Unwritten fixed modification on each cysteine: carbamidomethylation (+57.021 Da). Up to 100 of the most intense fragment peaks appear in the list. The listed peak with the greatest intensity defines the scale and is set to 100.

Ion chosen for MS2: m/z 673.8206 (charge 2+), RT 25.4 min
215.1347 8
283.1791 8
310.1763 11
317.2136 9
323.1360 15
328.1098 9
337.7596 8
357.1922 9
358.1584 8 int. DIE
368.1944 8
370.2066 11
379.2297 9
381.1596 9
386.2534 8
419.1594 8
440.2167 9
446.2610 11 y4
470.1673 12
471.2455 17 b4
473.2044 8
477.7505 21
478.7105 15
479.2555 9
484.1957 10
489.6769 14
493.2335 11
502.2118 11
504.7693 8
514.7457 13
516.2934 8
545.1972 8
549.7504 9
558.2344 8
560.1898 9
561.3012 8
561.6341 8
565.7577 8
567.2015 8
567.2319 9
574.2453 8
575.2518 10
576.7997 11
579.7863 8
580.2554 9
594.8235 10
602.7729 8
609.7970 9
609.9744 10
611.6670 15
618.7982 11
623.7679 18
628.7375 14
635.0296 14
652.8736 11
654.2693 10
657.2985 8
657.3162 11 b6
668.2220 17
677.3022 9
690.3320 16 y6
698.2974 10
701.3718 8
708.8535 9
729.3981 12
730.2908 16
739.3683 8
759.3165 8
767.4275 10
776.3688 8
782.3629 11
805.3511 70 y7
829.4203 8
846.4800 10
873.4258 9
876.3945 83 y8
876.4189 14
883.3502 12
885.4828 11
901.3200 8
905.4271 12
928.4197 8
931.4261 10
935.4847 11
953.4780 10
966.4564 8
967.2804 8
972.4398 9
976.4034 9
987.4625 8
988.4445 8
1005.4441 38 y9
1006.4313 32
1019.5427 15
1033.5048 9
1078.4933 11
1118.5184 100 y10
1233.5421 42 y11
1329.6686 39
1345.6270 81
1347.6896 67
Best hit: IDIEADEDVAEK [99%]
Modifications: none; Elemental formula: C56H91N13O25; Calculated mass: 1345.6249 Da; Backbone bonds with an ion: 7 of 11; Organism: Escherichia coli; Precursor neutral mass: 1345.627 Da; Stretches of unproven order: E7-D8, V9-K12

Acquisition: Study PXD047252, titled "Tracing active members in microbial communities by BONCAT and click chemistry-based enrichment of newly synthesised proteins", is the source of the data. The study's record names Saccharomyces cerevisiae and Escherichia coli str. K-12 substr. W3110. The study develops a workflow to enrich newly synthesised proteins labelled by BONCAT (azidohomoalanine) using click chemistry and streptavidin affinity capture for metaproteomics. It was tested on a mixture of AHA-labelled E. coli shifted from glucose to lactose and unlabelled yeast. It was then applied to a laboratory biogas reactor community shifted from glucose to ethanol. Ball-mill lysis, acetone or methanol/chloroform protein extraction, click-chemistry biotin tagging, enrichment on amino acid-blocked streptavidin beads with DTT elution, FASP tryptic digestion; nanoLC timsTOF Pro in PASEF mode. Enzyme used for proteolysis: trypsin. Instrument of acquisition: Bruker Daltonics timsTOF series.